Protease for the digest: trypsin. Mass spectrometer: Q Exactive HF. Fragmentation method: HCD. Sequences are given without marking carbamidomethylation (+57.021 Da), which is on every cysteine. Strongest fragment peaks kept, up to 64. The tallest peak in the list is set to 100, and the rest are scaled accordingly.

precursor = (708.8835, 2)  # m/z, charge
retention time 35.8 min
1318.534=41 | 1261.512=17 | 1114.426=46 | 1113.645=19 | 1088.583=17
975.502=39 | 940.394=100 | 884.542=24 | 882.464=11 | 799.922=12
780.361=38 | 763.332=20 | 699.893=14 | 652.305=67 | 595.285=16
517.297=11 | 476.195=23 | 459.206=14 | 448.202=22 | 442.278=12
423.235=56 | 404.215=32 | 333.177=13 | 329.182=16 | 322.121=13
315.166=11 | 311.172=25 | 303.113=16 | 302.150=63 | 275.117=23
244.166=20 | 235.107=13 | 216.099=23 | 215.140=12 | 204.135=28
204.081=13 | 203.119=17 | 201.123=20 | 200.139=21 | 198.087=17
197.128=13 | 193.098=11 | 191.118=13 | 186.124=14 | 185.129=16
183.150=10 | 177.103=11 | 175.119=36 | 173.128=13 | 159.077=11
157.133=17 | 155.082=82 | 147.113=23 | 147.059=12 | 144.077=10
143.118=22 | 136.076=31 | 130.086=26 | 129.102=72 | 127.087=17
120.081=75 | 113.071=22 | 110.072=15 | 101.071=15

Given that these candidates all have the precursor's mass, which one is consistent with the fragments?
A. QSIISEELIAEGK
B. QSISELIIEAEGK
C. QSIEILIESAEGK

Choice A (QSIISEELIAEGK). Matching b and y ions: 9 for A, 7 for B and 7 for C.

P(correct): 0.99
Peaks accounted for:
y(1)-H2O 129.102
y(9) 975.502
y(4) 404.215
y(2) 204.135
y(1)-NH3 130.086
b(3)-H2O 311.172
b(2) 216.099
y(1) 147.113
b(2)-H2O 198.087
y(10) 1088.583
b(3) 329.182
a(1) 101.071
y(2)-H2O 186.124
y(3) 333.177
y(3)-H2O 315.166
b(8)-H2O 882.464
y(5) 517.297